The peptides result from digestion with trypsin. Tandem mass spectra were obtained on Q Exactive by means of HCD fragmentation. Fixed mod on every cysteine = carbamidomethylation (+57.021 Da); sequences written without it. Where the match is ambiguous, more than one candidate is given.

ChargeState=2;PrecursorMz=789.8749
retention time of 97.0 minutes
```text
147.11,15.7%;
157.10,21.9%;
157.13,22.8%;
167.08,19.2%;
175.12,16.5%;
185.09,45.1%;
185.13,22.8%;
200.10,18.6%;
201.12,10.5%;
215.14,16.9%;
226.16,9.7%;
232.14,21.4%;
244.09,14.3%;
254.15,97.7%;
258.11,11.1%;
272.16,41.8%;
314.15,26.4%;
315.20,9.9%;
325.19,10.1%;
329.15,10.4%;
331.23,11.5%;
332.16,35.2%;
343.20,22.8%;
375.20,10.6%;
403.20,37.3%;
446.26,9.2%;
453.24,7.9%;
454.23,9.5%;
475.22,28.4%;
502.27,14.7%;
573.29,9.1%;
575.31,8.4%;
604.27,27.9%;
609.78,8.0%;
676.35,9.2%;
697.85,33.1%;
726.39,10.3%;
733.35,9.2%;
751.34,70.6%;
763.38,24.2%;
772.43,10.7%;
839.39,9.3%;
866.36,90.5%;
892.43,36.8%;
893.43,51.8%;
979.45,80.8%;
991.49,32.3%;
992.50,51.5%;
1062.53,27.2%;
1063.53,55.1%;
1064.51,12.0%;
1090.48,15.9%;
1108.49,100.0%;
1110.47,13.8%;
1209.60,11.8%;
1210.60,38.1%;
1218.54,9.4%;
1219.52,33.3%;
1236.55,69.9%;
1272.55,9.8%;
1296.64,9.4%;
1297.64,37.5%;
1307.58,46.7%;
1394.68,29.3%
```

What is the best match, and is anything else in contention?
GTLAQELDFENEGR (very high)

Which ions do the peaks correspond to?
y9 1108.49
b3-H2O 254.15
y7 866.36
y8 979.45
y6 751.34
y10 1236.55
y11 1307.58
b3 272.16
y10-NH3 1219.52
y4 475.22
y5 604.27
internal-LA 185.13
internal-LA-CO 157.13
b4 343.20
y2 232.14
internal-AQ 200.10
internal-TL 215.14
y1 175.12
y9-H2O 1090.48
internal-EN 244.09
internal-QE 258.11
internal-AQE 329.15
b4-H2O 325.19
a4 315.20
b5-NH3 454.23
y10-H2O 1218.54
y10-H2O++ 609.78
b5-H2O 453.24

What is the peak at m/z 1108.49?
The annotation at m/z 1108.49 is y9, which stands for the last 9 residues (ELDFENEGR), charge 1+.

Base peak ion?
The identity of the m/z 1108.49 peak is y9: the last 9 residues (ELDFENEGR), charge 1+.